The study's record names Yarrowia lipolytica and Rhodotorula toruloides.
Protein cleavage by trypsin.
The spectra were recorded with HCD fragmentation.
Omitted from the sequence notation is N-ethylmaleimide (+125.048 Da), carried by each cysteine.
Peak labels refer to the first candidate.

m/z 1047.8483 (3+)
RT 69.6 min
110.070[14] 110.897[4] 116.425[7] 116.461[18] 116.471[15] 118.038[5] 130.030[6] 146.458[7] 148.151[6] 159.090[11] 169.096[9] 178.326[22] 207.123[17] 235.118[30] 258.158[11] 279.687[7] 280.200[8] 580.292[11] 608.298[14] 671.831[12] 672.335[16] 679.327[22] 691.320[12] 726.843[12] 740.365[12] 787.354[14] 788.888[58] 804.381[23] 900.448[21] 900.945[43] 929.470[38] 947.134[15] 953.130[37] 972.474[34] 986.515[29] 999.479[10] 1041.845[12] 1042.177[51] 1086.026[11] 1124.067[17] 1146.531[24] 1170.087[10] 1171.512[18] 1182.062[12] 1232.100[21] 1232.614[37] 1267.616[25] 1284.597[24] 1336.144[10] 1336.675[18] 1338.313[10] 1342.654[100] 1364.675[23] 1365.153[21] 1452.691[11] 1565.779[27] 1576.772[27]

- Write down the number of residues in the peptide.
  It has 30 residues.

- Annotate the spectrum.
  804.381 (y8), 972.474 (y10 +PA), 1146.531 (y12 +SS), 1342.654 (y14 +PV), 671.831 (y14 2+), 740.365 (y15 2+ +H), 1576.772 (y16 +P), 788.888 (y16 2+), 929.470 (y19 2+ +PAL), 1124.067 (y22 2+ +FEL), 1232.100 (y24 2+ +TD), 1267.616 (y25 2+ +A), 1336.144 (y26 2+ +H), 1364.675 (y27 2+ +G), 608.298 (b5), 679.327 (b6 +A), 1171.512 (b10), 1284.597 (b11 +L), 691.320 (b12 2+ +P), 1452.691 (b13 +A), 726.843 (b13 2+), 1565.779 (b14 +L), 900.448 (b16 2+ +PH), 787.354 (y8-NH3), 258.158 (a2), 1041.845 (p-H2O 3+), 1042.177 (p-NH3 3+), 169.096 (PA internal), 207.123 (PH-CO internal), 235.118 (PH internal), 110.070 (immonium H), 159.090 (immonium W), 672.335 (y14 2+ 13C), 900.945 (b16 2+ 13C)

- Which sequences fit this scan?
  WVQGHATDFELPALPHPVSSPAPPSSSSSR 99%

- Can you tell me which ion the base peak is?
  It is y14 at m/z 1342.654: the last 14 residues (PVSSPAPPSSSSSR), charge 1+.

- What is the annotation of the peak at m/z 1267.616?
  The annotation at m/z 1267.616 is y25 2+, which stands for the last 25 residues (ATDFELPALPHPVSSPAPPSSSSSR), charge 2+.

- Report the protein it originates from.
  BY PROTMAP: gi|472584259|gb|EMS21865.1| arylalkylamine N-acetyltransferase [Rhodosporidium toruloides NP11] gi|647394415|emb|CDR35644.1| RHTO0S01e03950g1_1 [Rhodosporidium toruloides] (FGENESH: predicted gene_10.183, A0A0K3CM13, Rhodotorula toruloides), residues 228 to 257.